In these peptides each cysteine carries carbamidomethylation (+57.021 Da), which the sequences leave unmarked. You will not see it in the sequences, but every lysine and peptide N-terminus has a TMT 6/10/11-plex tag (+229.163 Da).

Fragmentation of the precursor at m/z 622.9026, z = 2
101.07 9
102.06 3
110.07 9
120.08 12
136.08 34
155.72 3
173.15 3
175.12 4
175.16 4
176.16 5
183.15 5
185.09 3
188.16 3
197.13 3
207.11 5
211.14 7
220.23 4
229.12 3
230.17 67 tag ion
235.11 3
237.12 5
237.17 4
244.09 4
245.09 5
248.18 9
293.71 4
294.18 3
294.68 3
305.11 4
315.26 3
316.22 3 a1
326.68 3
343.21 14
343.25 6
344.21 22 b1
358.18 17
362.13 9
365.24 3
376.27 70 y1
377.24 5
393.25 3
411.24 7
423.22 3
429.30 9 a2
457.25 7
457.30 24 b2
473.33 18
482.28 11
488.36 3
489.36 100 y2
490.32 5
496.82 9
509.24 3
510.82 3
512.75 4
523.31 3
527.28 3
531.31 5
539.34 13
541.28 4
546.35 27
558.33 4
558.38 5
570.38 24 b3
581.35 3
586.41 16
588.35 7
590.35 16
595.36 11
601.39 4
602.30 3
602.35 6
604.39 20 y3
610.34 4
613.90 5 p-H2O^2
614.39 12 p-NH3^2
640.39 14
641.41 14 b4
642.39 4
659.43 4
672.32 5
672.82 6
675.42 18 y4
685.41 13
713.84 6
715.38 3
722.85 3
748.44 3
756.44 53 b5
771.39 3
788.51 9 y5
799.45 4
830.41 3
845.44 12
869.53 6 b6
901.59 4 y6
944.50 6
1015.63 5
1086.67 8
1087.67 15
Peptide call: NLLAN[Deamidated]LK
ID confidence: 0.99
Also possible: none in contention
Modified residues: deamidation on N5
Molecular formula: C51[13C]8H103N11[15N]2O15
Calculated monoisotopic mass: 1243.7906 Da
Error: +0.1 ppm
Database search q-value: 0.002
Precursor neutral mass: 1243.791 Da
Order not fixed by the main ion series: none

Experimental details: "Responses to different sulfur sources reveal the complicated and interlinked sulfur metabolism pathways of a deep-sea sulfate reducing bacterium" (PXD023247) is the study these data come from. The biological source of the sample is Oceanidesulfovibrio marinus. Experimental condition: run type: fraction series; strain: CS1; material: cells. Cleaved with trypsin. For these measurements the instrument was Q Exactive Plus and fragmentation was done by HCD.